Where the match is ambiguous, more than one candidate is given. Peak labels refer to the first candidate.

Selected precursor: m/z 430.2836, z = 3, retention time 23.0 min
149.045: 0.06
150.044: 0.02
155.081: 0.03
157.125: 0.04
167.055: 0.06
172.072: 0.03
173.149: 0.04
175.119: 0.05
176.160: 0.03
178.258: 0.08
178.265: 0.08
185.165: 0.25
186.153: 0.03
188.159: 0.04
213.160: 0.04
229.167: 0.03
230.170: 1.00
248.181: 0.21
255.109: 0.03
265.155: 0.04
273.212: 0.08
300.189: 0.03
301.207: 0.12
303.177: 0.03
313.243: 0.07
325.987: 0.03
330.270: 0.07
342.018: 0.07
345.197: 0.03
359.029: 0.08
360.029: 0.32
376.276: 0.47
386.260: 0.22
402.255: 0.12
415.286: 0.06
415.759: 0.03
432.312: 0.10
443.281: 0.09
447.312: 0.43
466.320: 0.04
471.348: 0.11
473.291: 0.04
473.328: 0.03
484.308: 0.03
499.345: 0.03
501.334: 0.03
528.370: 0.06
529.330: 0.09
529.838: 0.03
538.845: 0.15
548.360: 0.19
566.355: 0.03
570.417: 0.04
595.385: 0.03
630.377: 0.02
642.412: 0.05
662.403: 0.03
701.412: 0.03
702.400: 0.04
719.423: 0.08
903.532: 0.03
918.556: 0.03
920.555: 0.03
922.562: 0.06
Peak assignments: 376.276 [y(1)]; 447.312 [y(2)]; 548.360 [y(3)]; 662.403 [y(4)]; 719.423 [y(5)]; 538.845 [y(6)^2]; 595.385 [y(7)^2]; 213.160 [b(2)]; 570.417 [b(3)]; 701.412 [y(5)-H2O]; 702.400 [y(5)-NH3]; 529.838 [y(6)-H2O^2]; 185.165 [a(2)]; 528.370 [internal LK(tmt)G]; 529.330 [internal K(tmt)GN]; 630.377 [internal K(tmt)GNT]; 642.412 [internal LK(tmt)GN]; 230.170 [whole tag]
Best hit: VLK(tmt)GNTAK(tmt)
Confidence: confident
Molecular formula: C52[13C]8H107N13[15N]2O15; Mass error: +0.7 ppm; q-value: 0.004; Precursor neutral mass: 1287.829 Da

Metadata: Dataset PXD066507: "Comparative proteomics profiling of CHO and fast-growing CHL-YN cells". The origin of the sample is Cricetulus griseus. Experimental condition: tmt channels: CHO-K1-IgG cells, CHL-YN-IgG cells, lung tissue (triplicates); fraction: 12. The protein sample was treated with trypsin for digestion. The instrument in this experiment was Orbitrap Fusion Lumos; ions were fragmented by HCD.